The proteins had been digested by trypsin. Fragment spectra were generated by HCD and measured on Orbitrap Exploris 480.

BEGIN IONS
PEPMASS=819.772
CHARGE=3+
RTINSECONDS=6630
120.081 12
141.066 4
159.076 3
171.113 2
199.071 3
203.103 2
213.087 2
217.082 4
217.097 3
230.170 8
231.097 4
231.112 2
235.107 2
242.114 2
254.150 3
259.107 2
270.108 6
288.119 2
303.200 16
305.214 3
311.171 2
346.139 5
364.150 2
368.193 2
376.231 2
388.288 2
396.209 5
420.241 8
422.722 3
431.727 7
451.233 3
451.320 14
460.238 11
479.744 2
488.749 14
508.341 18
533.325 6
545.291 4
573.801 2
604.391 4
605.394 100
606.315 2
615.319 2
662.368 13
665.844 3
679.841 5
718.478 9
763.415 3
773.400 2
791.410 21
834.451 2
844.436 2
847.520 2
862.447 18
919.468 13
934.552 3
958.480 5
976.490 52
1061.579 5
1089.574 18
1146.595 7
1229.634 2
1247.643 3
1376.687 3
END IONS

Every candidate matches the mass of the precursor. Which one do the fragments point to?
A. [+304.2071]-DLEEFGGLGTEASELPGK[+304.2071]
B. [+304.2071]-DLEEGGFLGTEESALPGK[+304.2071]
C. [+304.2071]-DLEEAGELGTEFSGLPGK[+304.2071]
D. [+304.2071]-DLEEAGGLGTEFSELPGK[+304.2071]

(D)
Ion types: b and y; matched: 11 for A, 9 for B, 11 for C and 18 for D.

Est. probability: 99%
What each peak is: y1 (451.320), y2 (508.341), y3 (605.394), y3 2+ (303.200), y4 (718.478), y5 (847.520), y6 (934.552), b1 (420.241), b2 (533.325), b3 (662.368), b4 (791.410), b5 (862.447), b6 (919.468), b7 (976.490), b8 (1089.574), b9 (1146.595), b10 (1247.643), b11 (1376.687), b4-H2O (773.400), b5-H2O (844.436), b7-H2O (958.480), b10-H2O (1229.634), a4 (763.415), a5 (834.451), a8 (1061.579), internal GT-H2O (141.066), internal GT (159.076), internal GL (171.113), internal SE-H2O (199.071), internal TE-CO (203.103), internal TE-H2O (213.087), internal SE (217.082), internal FS-H2O (217.097), internal TE (231.097), internal FS (235.107), internal GTE-H2O (270.108), internal GTE (288.119), internal EFS-H2O (346.139), internal EFS (364.150), F immonium (120.081), tag ion (305.214)